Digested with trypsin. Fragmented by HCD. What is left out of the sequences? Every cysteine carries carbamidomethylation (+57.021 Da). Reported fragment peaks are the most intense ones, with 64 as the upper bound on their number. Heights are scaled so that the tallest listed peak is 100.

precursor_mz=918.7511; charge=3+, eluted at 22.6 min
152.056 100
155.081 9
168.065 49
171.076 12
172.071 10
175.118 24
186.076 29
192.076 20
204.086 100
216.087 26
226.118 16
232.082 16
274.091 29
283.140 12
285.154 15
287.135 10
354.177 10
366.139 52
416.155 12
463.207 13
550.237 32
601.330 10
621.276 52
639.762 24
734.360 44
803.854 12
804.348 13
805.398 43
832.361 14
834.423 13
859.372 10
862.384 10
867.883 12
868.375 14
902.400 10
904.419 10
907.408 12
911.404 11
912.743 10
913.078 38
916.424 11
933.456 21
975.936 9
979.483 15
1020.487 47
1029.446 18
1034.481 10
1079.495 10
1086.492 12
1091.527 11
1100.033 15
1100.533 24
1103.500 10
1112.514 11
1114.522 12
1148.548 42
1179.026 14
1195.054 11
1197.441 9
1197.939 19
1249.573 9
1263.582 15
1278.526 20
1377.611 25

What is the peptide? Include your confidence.
IGNNGQIHYDHQNDGASQALASCQR - 0.99

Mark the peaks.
[(621.28, "y5"), (1020.49, "y9"), (734.36, "y6"), (805.40, "y7"), (1148.55, "y11"), (913.08, "parent-NH3+++"), (550.24, "y4"), (175.12, "y1"), (933.46, "y8"), (1029.45, "y18++"), (285.15, "b3"), (1263.58, "y12"), (979.48, "b9-H2O"), (832.36, "b15++"), (804.35, "b14++ isotope"), (463.21, "y3"), (834.42, "b8"), (416.16, "int. HYD"), (803.85, "b14++"), (867.88, "b16++"), (916.42, "y8-NH3"), (1091.53, "y10"), (1112.51, "b10"), (911.40, "b17++"), (172.07, "int. GN"), (912.74, "parent-H2O+++"), (902.40, "b17-H2O++"), (859.37, "b16-NH3++"), (287.14, "int. ASQ"), (1249.57, "b11")]

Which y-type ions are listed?
y1, y3, y4, y5, y6, y7, y8, y9, y10, y11, y12 and y18.

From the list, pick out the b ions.
b3, b8, b10, b11, b14, b15, b16 and b17.

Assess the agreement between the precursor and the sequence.
The theoretical value, m/z 918.7514, yields a relative error of -0.4 ppm.